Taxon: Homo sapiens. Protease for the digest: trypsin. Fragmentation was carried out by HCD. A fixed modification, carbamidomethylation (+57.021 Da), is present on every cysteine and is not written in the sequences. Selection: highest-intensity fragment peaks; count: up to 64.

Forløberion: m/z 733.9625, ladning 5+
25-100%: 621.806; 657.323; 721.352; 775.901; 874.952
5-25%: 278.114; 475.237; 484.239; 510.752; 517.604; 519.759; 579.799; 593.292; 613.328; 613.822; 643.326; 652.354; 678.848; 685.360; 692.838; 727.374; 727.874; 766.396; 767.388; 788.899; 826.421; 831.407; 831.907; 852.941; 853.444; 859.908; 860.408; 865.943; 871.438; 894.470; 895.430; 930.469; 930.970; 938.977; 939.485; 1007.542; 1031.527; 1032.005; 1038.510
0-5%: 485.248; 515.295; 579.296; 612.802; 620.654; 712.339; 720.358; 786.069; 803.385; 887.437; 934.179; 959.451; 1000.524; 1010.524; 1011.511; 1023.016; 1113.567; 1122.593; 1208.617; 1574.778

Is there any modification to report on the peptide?
No.

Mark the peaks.
internal GYG (278.11) | b10-H2O^2 (475.24) | b10^2 (484.24) | y12^3 (485.25) | b11-H2O^2 (510.75) | b5 (515.30) | y13^3 (517.60) | b11^2 (519.76) | b12^2 (593.29) | b13-H2O^2 (612.80) | y10^2 (613.33) | b13^2 (621.81) | b6 (652.35) | b14^2 (657.32) | y11^2 (678.85) | b15^2 (692.84) | b16-H2O^2 (712.34) | b16^2 (721.35) | y12^2 (727.37) | y12^2 isotope (727.87) | b7 (766.40) | y13-NH3^2 (767.39) | y13^2 (775.90) | y14^2 (826.42) | b18^2 (831.41) | b18^2 isotope (831.91) | y7-H2O (853.44) | b19^2 (859.91) | b19^2 isotope (860.41) | y15-H2O^2 (865.94) | y7 (871.44) | y15^2 (874.95) | b20^2 (895.43) | y16-NH3^2 (930.47) | y16-NH3^2 isotope (930.97) | y16^2 (938.98) | y16^2 isotope (939.49) | b21^2 (959.45) | y8-NH3 (1010.52) | y19-NH3^2 (1023.02) | y19^2 (1031.53) | b11 (1038.51) | y10-NH3 (1208.62)

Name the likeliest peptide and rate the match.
{"RLSSAHNGGSAFGAAGYGGAQPTPPMPTRPVSFHER": 0.99}

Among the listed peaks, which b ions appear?
b5, b6, b7, b10, b11, b12, b13, b14, b15, b16, b18, b19, b20 and b21.

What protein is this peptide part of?
Plakophilin-3 (PKP3, Q9Y446), residues 132 to 167.

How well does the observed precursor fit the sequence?
Calculated m/z: 733.9614; error: +1.5 ppm.

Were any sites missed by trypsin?
1 (after R1).